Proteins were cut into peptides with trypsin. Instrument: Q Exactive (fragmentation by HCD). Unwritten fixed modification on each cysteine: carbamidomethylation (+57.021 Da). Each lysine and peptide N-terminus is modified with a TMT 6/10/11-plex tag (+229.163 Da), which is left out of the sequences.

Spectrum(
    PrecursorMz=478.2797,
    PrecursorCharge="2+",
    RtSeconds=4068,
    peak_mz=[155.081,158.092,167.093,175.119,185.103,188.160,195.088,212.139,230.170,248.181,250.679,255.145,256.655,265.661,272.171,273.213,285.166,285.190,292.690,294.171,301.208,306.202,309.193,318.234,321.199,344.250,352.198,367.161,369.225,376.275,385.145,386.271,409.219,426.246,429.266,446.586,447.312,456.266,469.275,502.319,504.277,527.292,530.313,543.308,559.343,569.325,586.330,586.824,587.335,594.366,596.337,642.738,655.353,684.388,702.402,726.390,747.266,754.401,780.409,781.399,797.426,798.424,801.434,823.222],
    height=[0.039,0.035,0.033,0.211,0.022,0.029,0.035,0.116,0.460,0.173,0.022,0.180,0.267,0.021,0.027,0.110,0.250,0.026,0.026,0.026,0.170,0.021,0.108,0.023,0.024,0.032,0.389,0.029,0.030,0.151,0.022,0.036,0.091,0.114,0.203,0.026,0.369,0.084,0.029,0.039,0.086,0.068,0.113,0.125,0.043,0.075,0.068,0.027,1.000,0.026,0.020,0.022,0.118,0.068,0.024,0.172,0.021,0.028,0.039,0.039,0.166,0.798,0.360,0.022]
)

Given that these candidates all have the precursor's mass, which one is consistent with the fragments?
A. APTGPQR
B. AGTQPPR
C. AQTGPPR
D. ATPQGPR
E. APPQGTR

Option C, AQTGPPR.

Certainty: 99%
Peak identities: 587.335 is b4; 230.170 is whole tag; 352.198 is y3-NH3; 175.119 is y1; 429.266 is b2; 255.145 is y2-NH3; 301.208 is b1; 655.353 is y6; 426.246 is y4; 530.313 is b3; 273.213 is a1; 409.219 is y4-NH3; 569.325 is b4-H2O; 527.292 is y5; 684.388 is b5; 559.343 is a4; 155.081 is int. GP; 502.319 is a3; 158.092 is y1-NH3; 369.225 is y3; 469.275 is precursor-H2O^2; 272.171 is y2